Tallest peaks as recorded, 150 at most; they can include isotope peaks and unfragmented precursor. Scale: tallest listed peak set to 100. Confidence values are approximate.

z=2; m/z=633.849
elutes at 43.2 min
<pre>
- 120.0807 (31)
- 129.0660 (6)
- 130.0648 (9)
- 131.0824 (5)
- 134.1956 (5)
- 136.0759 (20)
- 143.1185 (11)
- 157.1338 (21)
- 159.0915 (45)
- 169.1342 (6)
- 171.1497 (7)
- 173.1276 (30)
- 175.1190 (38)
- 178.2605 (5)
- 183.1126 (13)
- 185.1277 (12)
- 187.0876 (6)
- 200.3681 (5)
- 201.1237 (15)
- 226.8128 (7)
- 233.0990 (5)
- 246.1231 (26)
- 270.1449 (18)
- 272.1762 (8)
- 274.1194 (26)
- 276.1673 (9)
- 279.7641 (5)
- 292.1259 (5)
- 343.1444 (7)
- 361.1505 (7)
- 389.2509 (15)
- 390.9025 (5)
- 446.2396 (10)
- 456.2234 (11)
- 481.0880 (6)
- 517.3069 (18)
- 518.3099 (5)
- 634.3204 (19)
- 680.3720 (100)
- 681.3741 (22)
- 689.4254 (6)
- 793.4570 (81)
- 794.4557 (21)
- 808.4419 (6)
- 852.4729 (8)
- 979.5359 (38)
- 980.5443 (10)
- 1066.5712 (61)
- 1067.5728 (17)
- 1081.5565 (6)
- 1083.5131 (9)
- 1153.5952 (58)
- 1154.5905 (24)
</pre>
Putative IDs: {"ISSWIYQITR": "very strong, 99%"}
Mods: none
Chemical formula: C59H91N15O16
Monoisotopic mass: 1265.6768 Da
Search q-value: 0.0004
Source protein: Alpha-mannosidase (OLEA9_A030992, A0A8S0TS79)
Protein's organism: Olea europaea
Observed mass: 1265.683 Da
Order not fixed by the main ion series: none
Fragment matches: y1 = 175.1190 | y2 = 276.1673 | y3 = 389.2509 | y4 = 517.3069 | y5 = 680.3720 | y6 = 793.4570 | y7 = 979.5359 | y8 = 1066.5712 | y9 = 1153.5952 | b2 = 201.1237 | b2-H2O = 183.1126 | b3-H2O = 270.1449 | b4-H2O = 456.2234 | a2 = 173.1276 | int(SW-CO) = 246.1231 | int(SW) = 274.1194 | int(SSW) = 361.1505 | Imm-Y = 136.0759 | Imm-W = 159.0915 | y4 isotope = 518.3099 | y5 isotope = 681.3741 | y6 isotope = 794.4557 | y7 isotope = 980.5443 | y8 isotope = 1067.5728 | y9 isotope = 1154.5905

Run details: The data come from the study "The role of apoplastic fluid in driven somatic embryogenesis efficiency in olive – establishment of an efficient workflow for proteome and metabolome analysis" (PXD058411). This one is from Olea europaea subsp. europaea. Sample details: strain: cultivar Galega vulgar, embryogenic line; material: conditioned culture medium (secretome). The protein sample was treated with trypsin for digestion. Which instrument? Orbitrap Exploris 240.